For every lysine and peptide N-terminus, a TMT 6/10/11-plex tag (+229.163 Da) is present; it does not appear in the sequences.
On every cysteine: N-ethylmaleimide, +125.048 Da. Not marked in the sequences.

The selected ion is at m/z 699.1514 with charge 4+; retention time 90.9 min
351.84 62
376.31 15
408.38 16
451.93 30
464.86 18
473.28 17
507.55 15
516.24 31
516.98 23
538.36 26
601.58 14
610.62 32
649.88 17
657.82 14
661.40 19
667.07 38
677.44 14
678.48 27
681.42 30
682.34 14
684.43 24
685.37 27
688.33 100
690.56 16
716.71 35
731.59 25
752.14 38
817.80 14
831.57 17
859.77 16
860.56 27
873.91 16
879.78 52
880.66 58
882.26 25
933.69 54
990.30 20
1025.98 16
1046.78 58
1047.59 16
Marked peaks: y7^2 451.93; y8^2 +E 516.24; y12^2 731.59; y14^2 +SI 831.57; y15^2 +G 859.77; y16^2 +F 933.69; y17^2 +L 990.30; y18^2 +L 1046.78; b2^2 +KD 351.84; b3^2 +L 408.38; b4^2 +L 464.86; b5^2 +F 538.36; b7^2 +GS 610.62; b8^2 +I 667.07; b9^2 +V 716.71; b10^2 +A 752.14; b11^2 +M 817.80; b12^2 +E 882.26; b2-H2O 684.43; b2-NH3 685.37
Interpretation: KDLLFGSIVAMEEPTRPIYR, probability 99%
PTMs: only the fixed ones
Chemical formula: C122[13C]8H211N29[15N]2O34S
Monoisotopic mass: 2792.5665 Da
Precursor mass error: +3.6 ppm
Precursor neutral mass: 2792.576 Da
Stretches of unproven order: K1-D2, P14-R20

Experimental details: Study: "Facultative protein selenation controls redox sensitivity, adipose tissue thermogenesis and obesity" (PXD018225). Organism: Mus musculus. enzyme=trypsin. The spectra come from LTQ Orbitrap Velos, and fragmentation was by CID. Fragment masses are of low resolution, good to about 0.5 m/z.